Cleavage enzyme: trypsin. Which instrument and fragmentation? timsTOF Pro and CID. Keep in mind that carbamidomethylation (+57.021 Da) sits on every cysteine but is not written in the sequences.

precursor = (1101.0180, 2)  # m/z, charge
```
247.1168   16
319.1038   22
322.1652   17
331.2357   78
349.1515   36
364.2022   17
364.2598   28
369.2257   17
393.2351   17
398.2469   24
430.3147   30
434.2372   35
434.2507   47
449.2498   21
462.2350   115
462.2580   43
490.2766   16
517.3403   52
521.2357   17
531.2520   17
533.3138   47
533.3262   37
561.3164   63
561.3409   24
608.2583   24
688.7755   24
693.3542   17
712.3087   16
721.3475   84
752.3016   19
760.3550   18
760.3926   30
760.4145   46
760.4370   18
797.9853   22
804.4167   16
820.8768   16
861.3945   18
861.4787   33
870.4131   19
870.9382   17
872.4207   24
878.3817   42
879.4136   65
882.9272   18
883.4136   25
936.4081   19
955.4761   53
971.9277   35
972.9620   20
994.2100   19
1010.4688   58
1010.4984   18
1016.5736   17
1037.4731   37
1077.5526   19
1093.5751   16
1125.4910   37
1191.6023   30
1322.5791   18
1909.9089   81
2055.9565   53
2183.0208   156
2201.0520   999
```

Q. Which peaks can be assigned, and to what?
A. {"331.24": "y3", "430.31": "y4", "517.34": "y5", "760.41": "y7", "861.48": "y8", "1077.55": "y10", "1191.60": "y11", "820.88": "y15^2", "870.41": "y16^2", "1909.91": "y18", "955.48": "y18^2", "349.15": "b4", "462.24": "b5", "561.32": "b6", "721.35": "b7", "879.41": "b9", "1010.47": "b10", "2055.96": "y19-NH3", "861.39": "b9-H2O", "1322.58": "b13-H2O", "533.31": "a6", "2201.05": "p"}

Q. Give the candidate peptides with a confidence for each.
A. GAYGIVCSAMNSETNESVAIK
Estimated probability: 99%

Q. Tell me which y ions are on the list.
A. y3, y4, y5, y7, y8, y10, y11, y15, y16 and y18.

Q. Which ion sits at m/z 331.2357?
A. For m/z 331.2357, the assignment is y3: the last 3 residues (AIK), charge 1+.

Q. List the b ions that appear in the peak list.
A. b4, b5, b6, b7, b9 and b10.

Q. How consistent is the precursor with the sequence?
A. Since the calculated m/z is 1101.0143, the error works out to +3.4 ppm.